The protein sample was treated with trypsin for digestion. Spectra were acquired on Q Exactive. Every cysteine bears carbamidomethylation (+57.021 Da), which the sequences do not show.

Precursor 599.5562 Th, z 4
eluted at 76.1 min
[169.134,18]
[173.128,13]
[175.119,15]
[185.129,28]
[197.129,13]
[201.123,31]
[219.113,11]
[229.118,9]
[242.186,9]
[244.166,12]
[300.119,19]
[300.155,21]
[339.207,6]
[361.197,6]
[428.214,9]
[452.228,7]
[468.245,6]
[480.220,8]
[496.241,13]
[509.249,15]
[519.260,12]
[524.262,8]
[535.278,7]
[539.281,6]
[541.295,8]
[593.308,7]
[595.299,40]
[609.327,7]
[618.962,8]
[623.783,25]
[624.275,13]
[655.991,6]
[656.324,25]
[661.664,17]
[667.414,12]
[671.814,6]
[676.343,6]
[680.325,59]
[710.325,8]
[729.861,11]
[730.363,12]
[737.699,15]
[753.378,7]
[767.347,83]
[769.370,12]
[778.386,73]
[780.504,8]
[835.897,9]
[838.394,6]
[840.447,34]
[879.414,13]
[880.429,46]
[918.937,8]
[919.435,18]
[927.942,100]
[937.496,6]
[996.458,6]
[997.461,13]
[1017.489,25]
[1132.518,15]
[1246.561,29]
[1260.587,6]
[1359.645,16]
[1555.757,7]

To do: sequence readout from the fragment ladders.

The neutral mass is 2394.196 Da for the 4+ precursor at m/z 599.5562.

y series read C-terminus first; origin at water plus a proton (19.018):
y1 175.119: +156.101 = R
y2 361.197: +186.078 = W
y3 524.262: +163.065 = Y
y4 595.299: +71.037 = A
y5 710.325: +115.026 = D
y6 767.347: +57.022 = G
y7 880.429: +113.082 = L/I
y8 1017.489: +137.060 = H
y9 1132.518: +115.029 = D
y10 1246.561: +114.043 = N
y11 1359.645: +113.084 = L/I
y13 1555.757: +196.112 = a gap, perhaps P + V
Between the last y ion and the whole peptide (MH+): 839.45 = an open gap

b-ion series, N-terminus onward, starting at 1.007 (a proton):
b2 185.129: +184.122 = a gap, perhaps A + L/I
b3 300.155: +115.026 = D
b ion 840.447: +540.292 = an open gap
b ion 937.496: +97.049 = P

Joining the ladders at b 937.496 and y 1359.645: 99.07 = V

These steps get as far as <184.122>D<540.292>PVLNDHLGDAYWR, leaving the gaps open. I and L are not distinguished.

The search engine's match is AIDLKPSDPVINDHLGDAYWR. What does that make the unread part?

AI weighs 184.121, for the gap of 184.122.
LKPSD weighs 540.291, for the gap of 540.292.
Peptide mass: 2394.197 Da (calculated).

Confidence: 0.99
Assigned peaks:
169.13,internal PV-CO
175.12,y1
185.13,b2
197.13,internal PV
201.12,internal ID-CO
229.12,internal ID
242.19,internal LK
300.12,internal PSD
300.16,b3
361.20,y2
428.21,internal KPSD
480.22,internal INDH
496.24,internal PSDPV
509.25,y8++
519.26,y13+++
524.26,y3
539.28,internal PVIND
595.30,y4
609.33,internal PSDPVI
618.96,y16+++
623.78,y10++
661.66,y17+++
671.81,y11-NH3++
676.34,internal PVINDH
680.33,y11++
710.33,y5
729.86,y12++
730.36,y12++ isotope
737.70,y19+++
767.35,y6
778.39,y13++
835.90,y14++
840.45,b8
879.41,y15++
880.43,y7
918.94,y16-H2O++
919.44,y16-NH3++
927.94,y16++
937.50,b9
1017.49,y8
1132.52,y9
1246.56,y10
1359.65,y11
1555.76,y13